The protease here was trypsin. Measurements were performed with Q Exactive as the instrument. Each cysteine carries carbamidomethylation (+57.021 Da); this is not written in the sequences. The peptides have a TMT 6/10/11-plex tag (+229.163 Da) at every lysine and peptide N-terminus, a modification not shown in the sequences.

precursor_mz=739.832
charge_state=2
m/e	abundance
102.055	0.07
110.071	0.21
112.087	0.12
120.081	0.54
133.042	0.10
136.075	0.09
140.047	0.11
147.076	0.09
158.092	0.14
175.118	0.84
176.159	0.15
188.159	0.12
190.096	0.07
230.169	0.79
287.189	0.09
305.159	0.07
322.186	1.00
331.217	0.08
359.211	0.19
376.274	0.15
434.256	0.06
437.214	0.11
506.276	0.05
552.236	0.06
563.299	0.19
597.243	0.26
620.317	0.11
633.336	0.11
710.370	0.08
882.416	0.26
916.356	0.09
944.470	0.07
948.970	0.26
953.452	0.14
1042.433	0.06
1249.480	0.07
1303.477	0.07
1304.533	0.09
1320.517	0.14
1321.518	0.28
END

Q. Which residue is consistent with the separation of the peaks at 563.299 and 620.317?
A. The gap is 57.018, which matches glycine (G), residue mass 57.021.

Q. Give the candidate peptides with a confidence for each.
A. GFEGFDCFDR - 0.98

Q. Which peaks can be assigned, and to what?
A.
ion	m/z
imm E	102.055
imm R-NH3	112.087
imm F	120.081
imm C(cam)	133.042
y1-NH3+	158.092
y1+	175.118
tag ion	230.169
b1+	287.189
b2+	434.256
y3+	437.214
b3+	563.299
y4+	597.243
b4+	620.317
b6+	882.416
y7+	916.356
b7+	1042.433
b9+	1304.533